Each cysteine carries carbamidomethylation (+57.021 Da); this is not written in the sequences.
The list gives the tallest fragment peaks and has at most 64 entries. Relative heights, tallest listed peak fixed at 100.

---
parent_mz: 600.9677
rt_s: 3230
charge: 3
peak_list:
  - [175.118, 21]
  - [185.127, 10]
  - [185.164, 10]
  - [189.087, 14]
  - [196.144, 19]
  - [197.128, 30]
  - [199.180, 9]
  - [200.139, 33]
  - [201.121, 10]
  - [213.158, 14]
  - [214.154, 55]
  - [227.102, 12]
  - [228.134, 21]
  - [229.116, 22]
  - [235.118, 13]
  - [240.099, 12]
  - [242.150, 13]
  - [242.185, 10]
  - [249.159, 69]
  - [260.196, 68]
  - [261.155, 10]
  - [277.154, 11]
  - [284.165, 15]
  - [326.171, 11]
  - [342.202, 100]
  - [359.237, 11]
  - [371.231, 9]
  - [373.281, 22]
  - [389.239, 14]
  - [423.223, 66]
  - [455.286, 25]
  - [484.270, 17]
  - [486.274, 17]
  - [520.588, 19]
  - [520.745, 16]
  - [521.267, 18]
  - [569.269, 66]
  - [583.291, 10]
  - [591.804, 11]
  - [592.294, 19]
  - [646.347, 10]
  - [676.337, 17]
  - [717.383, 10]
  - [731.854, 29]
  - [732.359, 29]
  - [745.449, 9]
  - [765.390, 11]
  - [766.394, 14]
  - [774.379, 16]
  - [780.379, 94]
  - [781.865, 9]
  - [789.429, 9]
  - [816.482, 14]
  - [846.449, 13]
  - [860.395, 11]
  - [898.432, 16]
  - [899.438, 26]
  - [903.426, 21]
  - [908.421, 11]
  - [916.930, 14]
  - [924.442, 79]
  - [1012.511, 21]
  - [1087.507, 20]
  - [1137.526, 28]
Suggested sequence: QIPPLDPHENGNSGGIR
Confidence: 90%
Mods: none
Formula: C76H121N25O26
Monoisotopic mass: 1799.8915 Da
Precursor error: -5.7 ppm
Matched intensity: 34%
Observed mass: 1799.881 Da
Order taken from the database: Q1-I2, P4-D6, N10-I16
Ions assigned:
- y1, 175.118
- a2, 214.154
- internal-GGI, 228.134
- b2, 242.150
- internal-PLD, 326.171
- internal-PPLD, 423.223
- y15³⁺, 520.588
- y10²⁺, 520.745
- y11²⁺, 569.269
- y14²⁺, 731.854
- y14²⁺ iso1, 732.359
- y8, 774.379
- y15²⁺, 780.379
- y9, 903.426
- y11, 1137.526

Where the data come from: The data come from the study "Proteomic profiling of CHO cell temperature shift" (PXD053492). The specimen is from Cricetulus griseus. Conditions of this sample: strain: CHO-K1 (monoclonal antibody producing); material: cells; medium: SFM-II; treatment: temperature shift to 31 °C. Protease: trypsin. Mass spectrometer: Orbitrap Eclipse. Fragmentation method: HCD.